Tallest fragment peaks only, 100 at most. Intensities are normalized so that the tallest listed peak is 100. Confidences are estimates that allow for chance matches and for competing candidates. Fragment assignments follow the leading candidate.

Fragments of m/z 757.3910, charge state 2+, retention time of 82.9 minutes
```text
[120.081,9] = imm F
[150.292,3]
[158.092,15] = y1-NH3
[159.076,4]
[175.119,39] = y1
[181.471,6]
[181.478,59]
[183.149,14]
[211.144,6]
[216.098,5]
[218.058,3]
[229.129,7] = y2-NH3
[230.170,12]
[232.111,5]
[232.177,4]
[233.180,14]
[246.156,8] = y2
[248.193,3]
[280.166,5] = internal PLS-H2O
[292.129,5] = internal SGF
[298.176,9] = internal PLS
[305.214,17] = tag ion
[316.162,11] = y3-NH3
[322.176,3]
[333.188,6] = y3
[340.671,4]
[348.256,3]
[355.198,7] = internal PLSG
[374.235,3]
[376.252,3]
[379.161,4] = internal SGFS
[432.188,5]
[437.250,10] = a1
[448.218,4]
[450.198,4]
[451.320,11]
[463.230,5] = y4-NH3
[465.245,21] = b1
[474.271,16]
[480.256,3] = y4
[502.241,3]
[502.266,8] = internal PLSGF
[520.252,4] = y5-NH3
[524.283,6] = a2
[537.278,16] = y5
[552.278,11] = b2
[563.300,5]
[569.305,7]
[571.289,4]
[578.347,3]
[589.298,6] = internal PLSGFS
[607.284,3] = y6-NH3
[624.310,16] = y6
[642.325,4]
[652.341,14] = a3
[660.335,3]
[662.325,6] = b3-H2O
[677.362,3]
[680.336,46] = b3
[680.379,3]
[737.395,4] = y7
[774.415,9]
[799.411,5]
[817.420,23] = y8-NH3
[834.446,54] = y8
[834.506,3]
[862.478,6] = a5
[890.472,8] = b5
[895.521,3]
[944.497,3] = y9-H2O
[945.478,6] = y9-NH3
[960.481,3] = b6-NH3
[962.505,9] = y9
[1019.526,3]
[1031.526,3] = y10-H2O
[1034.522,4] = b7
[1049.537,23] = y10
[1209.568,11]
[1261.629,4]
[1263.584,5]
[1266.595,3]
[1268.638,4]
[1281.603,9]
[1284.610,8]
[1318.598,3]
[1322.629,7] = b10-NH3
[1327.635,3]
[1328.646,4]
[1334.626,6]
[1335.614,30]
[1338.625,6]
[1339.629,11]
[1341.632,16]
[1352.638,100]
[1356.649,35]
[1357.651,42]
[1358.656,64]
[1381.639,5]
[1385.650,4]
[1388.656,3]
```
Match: [TMTpro]-C[Carbamidomethyl]SQPLSGFSAR 99%
Modifications: a TMTpro tag on the N-terminus and carbamidomethylation on C1
Molecular formula: C58[13C]7H105N17[15N]2O20S
Error: -0.3 ppm
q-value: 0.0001

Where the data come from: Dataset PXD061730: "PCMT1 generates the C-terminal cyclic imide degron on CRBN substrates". Species in the dataset: Homo sapiens and Mus musculus. Sample details: run type: fraction series; material: hippocampus; tmt channels: wild type and Crbn knockout mice (4 each); fraction: 14. The protease here was trypsin. The peptide ions were fragmented by HCD; the mass spectrometer was Orbitrap Eclipse.